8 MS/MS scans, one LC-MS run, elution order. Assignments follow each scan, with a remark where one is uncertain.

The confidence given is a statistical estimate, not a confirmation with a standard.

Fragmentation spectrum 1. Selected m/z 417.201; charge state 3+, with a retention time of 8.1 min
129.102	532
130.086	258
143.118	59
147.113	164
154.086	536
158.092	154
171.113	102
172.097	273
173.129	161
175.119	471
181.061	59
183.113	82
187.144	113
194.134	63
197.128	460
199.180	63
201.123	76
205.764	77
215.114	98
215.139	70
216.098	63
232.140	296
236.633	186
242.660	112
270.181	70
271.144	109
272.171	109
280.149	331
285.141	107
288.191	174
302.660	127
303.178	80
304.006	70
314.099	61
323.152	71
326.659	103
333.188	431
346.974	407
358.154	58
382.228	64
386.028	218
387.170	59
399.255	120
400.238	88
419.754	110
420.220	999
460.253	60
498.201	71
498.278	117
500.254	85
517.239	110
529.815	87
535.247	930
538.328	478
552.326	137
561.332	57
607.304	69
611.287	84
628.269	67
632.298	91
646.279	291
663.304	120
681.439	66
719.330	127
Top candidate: M[+15.9949]KE[-18.0106]LSQDSTGR (confidence 65%); M[+15.9949]KELS[-18.0106]QDSTGR (confidence 20%); anything else (confidence 15%)
Protein match: Spermine synthase (SMS, P52788) | Location: 97-107 | Protein's organism: Homo sapiens
Marked peaks for the first candidate:
  158.092 y1-NH3
  175.119 y1
  215.114 y2-NH3
  232.140 y2
  285.141 b5-H2O 2+
  323.152 y6-H2O 2+
  333.188 y3
  387.170 b3
  420.220 y4
  500.254 b4
  517.239 y5-H2O
  535.247 y5
  646.279 y6-NH3
  663.304 y6

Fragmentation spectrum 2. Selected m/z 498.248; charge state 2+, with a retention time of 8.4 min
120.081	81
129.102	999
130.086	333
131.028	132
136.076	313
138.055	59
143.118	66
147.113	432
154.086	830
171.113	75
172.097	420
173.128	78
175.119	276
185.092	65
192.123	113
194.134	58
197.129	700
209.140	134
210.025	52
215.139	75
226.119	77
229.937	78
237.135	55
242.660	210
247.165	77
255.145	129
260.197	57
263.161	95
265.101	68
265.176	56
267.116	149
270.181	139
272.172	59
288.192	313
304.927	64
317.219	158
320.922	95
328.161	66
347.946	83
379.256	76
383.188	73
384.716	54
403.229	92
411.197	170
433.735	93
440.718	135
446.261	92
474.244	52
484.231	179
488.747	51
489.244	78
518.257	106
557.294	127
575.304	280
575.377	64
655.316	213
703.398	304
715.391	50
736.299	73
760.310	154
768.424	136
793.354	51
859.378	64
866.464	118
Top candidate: not identified

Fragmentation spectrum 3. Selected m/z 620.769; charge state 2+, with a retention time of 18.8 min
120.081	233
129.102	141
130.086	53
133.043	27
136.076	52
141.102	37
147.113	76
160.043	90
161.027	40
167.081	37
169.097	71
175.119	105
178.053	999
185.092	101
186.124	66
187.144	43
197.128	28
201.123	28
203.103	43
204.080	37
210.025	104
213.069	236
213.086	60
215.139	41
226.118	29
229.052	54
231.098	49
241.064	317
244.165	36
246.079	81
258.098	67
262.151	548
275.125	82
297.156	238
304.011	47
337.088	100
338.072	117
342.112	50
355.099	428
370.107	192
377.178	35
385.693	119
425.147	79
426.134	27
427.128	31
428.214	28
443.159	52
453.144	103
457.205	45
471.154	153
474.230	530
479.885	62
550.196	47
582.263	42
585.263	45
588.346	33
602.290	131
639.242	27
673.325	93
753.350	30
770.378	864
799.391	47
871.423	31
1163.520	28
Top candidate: C[+39.9949]PETPAQPDSR (confidence 75%); anything else (confidence 25%)
Marked peaks:
  141.102 internal-PA-CO
  169.097 internal-PA
  175.119 y1
  185.092 internal-PD-CO
  203.103 internal-ET-CO
  213.069 a2
  213.086 internal-PD
  226.118 internal-QP
  231.098 internal-ET
  241.064 b2
  262.151 y2
  297.156 internal-PAQ
  342.112 a3
  370.107 b3
  377.178 y3
  385.693 y7 2+
  443.159 a4
  453.144 b4-H2O
  457.205 y4-NH3
  471.154 b4
  474.230 y4
  550.196 b5-H2O
  585.263 y5-NH3
  602.290 y5
  639.242 b6
  673.325 y6
  753.350 y7-NH3
  770.378 y7
  871.423 y8

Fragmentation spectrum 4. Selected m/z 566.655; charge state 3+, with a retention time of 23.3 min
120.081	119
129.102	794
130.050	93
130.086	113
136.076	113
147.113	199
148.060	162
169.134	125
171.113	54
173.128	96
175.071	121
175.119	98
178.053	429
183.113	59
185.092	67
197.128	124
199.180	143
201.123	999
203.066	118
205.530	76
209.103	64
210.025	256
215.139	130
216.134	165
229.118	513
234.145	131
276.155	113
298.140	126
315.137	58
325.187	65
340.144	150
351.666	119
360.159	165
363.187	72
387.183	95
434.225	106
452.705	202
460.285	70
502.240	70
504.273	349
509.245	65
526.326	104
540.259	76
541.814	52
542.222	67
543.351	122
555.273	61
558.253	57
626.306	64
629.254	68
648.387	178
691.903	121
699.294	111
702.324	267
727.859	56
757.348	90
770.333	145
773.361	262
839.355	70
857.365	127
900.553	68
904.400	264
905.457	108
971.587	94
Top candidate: N[+0.9840]SLSPVQATQKPLVSK (confidence 98%)
Modified residues: deamidation on N1 | Protein match: Ladinin-1 (LAD1, O00515) | Location: 120-135 | Protein's organism: Homo sapiens | Order not fixed by the main ion series: N1-S2, P5-Q7, T9-K11, P12-V14
Marked peaks:
  129.102 y1-H2O
  130.086 y1-NH3
  147.113 y1
  175.071 a2
  203.066 b2
  215.139 y4-NH3 2+
  216.134 y2-H2O
  234.145 y2
  298.140 b3-H2O
  526.326 y5-NH3
  541.814 y10-NH3 2+
  543.351 y5
  648.387 y12 2+
  691.903 y13 2+
  900.553 y8
  971.587 y9

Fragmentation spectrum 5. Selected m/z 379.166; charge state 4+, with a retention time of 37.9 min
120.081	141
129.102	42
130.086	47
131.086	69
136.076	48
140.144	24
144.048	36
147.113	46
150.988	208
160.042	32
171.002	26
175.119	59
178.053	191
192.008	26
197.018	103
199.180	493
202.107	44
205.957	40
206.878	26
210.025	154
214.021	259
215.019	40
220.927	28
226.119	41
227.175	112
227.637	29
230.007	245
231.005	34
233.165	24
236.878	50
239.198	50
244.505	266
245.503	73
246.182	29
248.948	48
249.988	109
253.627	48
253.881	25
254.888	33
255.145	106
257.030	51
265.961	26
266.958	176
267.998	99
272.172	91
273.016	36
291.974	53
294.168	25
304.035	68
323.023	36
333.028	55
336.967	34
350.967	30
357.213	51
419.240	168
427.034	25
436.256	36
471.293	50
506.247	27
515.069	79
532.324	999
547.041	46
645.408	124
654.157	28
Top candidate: VNEEEEFIPQVK + an iron(III) ion in place of three protons (+52.911 Da) (site open) (confidence 40%); anything else (confidence 60%)
Marked peaks:
  120.081 imm F
  129.102 y1-H2O
  130.086 y1-NH3
  147.113 y1
  227.637 y4-NH3 2+
  246.182 y2
  357.213 y3-NH3
  471.293 y4
  654.157 b5

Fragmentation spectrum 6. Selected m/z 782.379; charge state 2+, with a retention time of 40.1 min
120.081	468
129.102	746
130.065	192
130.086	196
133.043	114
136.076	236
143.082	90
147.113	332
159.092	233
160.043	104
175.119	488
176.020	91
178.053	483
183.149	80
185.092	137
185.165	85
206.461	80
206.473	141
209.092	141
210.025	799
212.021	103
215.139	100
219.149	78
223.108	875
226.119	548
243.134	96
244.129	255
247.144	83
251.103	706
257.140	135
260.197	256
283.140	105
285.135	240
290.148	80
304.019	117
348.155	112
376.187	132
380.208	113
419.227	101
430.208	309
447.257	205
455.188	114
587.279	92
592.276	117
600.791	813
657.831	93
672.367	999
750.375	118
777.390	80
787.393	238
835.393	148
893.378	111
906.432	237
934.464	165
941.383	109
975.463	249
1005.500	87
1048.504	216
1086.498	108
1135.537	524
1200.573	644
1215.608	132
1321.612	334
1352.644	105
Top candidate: SYLPQNDDELELK (confidence 85%); anything else (confidence 15%)
Modified residues: none | Protein match: SH3 domain-containing kinase-binding protein 1 (SH3KBP1, Q96B97) | Location: 108-120 | Protein's organism: Homo sapiens | Cleavage: one end was not made by the enzyme | Order not fixed by the main ion series: S1-Y2, P4-Q5, N6-E11
Marked peaks:
  129.102 y1-H2O
  130.086 y1-NH3
  136.076 imm Y
  147.113 y1
  223.108 a2
  251.103 b2
  260.197 y2
  455.188 internal-PQND
  592.276 y10-NH3 2+
  600.791 y10 2+
  975.463 y8
  1086.498 y9-NH3
  1200.573 y10

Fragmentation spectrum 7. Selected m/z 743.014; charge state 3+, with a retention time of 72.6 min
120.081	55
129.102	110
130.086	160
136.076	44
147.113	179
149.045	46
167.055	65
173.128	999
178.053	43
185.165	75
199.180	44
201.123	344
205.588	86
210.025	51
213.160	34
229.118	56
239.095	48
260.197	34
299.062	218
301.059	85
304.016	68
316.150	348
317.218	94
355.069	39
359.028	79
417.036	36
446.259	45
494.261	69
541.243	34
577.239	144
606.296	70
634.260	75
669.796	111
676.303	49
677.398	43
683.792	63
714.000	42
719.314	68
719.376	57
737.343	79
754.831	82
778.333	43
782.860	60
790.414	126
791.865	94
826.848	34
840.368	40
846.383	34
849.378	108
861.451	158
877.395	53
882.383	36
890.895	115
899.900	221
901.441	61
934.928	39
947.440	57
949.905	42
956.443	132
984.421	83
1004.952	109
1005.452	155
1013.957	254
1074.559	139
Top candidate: SLDLTDNALGDGGVAALC[+57.0215]EGLK and a calcium ion in place of two protons (+37.947 Da), position not fixed by the fragments (confidence 90%)
Protein match: NACHT, LRR and PYD domains-containing protein 5 (NLRP5, P59047) | Location: 1069-1090 | Protein's organism: Homo sapiens
Marked peaks:
  129.102 y1-H2O
  130.086 y1-NH3
  147.113 y1
  173.128 a2
  201.123 b2
  229.118 internal-LD
  260.197 y2
  316.150 b3
  317.218 y3
  446.259 y4
  606.296 y5
  676.303 y20 3+
  714.000 y21 3+
  719.376 y6
  737.343 precursor-NH3 3+
  782.860 y16-H2O 2+
  790.414 y7
  791.865 y16 2+
  840.368 y17-H2O 2+
  849.378 y17 2+
  861.451 y8
  890.895 y18-H2O 2+
  899.900 y18 2+
  947.440 y19-H2O 2+
  956.443 y19 2+
  1004.952 y20-H2O 2+
  1005.452 y20-NH3 2+
  1013.957 y20 2+
  1074.559 y11

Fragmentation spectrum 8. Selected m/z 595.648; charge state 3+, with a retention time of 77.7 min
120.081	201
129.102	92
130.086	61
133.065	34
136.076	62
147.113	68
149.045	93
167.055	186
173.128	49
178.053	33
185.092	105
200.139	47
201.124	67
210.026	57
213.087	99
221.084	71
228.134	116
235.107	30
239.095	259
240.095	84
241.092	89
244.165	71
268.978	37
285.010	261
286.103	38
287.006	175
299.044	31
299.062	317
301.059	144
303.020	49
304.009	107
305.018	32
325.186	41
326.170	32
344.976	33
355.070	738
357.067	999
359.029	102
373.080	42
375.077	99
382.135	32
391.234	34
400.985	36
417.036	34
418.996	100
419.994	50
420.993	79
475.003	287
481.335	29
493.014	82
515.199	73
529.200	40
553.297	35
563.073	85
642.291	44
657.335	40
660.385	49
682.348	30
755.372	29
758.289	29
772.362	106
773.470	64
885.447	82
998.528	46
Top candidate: DPLNLSFLLDEHFPK (confidence 90%)
Modified residues: none | Protein match: NACHT, LRR and PYD domains-containing protein 13 (NLRP13, Q86W25) | Location: 64-78 | Protein's organism: Homo sapiens | Cleavage: one end was not made by the enzyme | Order not fixed by the main ion series: D1-P2, N4-L5, S6-F7, E11-H12
Marked peaks:
  120.081 imm F
  129.102 y1-H2O
  130.086 y1-NH3
  147.113 y1
  185.092 a2
  213.087 b2
  244.165 y2
  326.170 b3
  391.234 y3
  553.297 b5
  657.335 y5
  772.362 y6
  885.447 y7
  998.528 y8

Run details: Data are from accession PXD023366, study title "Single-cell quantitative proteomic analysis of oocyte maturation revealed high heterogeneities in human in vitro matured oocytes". The material is from Homo sapiens. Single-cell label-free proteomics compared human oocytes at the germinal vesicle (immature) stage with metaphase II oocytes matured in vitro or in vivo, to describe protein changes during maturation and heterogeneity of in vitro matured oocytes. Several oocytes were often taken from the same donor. Sample details: material: oocyte (single cell); time: metaphase II; treatment: in vitro maturation. The protease used was trypsin. Measured on Q Exactive HF (HCD).